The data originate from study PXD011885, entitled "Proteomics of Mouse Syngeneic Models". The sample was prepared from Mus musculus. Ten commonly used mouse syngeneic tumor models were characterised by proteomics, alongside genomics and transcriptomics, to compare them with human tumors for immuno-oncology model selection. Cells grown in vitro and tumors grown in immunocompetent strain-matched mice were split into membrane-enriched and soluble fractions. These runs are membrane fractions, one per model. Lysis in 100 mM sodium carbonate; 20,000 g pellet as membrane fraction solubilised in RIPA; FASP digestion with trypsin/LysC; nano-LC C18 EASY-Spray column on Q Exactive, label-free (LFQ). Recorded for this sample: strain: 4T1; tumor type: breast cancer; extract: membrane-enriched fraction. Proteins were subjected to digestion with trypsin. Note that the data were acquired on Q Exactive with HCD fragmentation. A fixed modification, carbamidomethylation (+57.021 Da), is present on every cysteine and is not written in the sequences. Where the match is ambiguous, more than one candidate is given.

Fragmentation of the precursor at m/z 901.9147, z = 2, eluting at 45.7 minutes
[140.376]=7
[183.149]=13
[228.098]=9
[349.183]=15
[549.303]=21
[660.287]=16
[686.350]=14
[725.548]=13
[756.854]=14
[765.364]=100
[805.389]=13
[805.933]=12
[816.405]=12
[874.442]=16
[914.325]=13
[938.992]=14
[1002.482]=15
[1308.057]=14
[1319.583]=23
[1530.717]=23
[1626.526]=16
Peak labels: 349.183 [y3], 549.303 [y5], 686.350 [y6], 874.442 [y8], 1002.482 [y9], 1319.583 [y12], 660.287 [y12²⁺], 765.364 [y14²⁺], 756.854 [y14-NH3²⁺]
Candidate: DGTPLSDDQSTHTVSSR
Est. probability: 90%
PTMs: none
Molecular formula: C71H115N23O32
Monoisotopic mass: 1801.8078 Da
Share of listed intensity explained: 59%
From protein: Inactive tyrosine-protein kinase 7 (Ptk7, Q8BKG3)
Position in protein: 157-173
Protein's organism: Mus musculus